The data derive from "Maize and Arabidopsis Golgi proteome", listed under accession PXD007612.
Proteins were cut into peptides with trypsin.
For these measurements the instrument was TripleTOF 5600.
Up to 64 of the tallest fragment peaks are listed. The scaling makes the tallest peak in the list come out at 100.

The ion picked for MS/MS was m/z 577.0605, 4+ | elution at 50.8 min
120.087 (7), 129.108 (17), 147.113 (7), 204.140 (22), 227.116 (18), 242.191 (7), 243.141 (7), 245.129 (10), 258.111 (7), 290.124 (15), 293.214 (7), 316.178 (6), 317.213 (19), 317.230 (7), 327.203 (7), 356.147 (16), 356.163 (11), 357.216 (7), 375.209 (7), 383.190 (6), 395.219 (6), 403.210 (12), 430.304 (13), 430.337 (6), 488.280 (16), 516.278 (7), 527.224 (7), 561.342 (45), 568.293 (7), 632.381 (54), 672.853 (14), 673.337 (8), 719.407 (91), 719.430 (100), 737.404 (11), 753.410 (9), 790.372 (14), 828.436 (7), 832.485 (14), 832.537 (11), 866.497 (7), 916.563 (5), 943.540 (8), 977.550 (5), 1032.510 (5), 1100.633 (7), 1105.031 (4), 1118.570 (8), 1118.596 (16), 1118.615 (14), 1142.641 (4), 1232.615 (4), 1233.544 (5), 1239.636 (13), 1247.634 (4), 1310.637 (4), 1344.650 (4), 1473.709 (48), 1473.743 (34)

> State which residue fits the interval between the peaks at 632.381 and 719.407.
With a residue mass of 87.032, serine (S) matches the gap of 87.026.

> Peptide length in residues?
Length: 21 residues.

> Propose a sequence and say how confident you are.
IKDGENKVFSPEEISAMILGK
Confidence: 99%
Could also be: none found

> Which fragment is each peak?
m/z 147.113: y1
m/z 204.140: y2
m/z 242.191: b2
m/z 243.141: internal NK
m/z 245.129: internal MI
m/z 317.213: y3
m/z 356.147: internal PEE
m/z 357.216: b3
m/z 430.304: y4
m/z 516.278: b9^2
m/z 561.342: y5
m/z 632.381: y6
m/z 672.853: b12^2
m/z 719.407: y7
m/z 828.436: b15-18^2
m/z 832.485: y8
m/z 866.497: b8-18
m/z 943.540: y9-18
m/z 1032.510: y19^2
m/z 1118.596: b10
m/z 1344.650: b12
m/z 1473.709: b13

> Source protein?
Luminal-binding protein 2 (BIPE2, P24067, Zea mays), residues 136 to 156 (not unique: other genes encoding it, 4).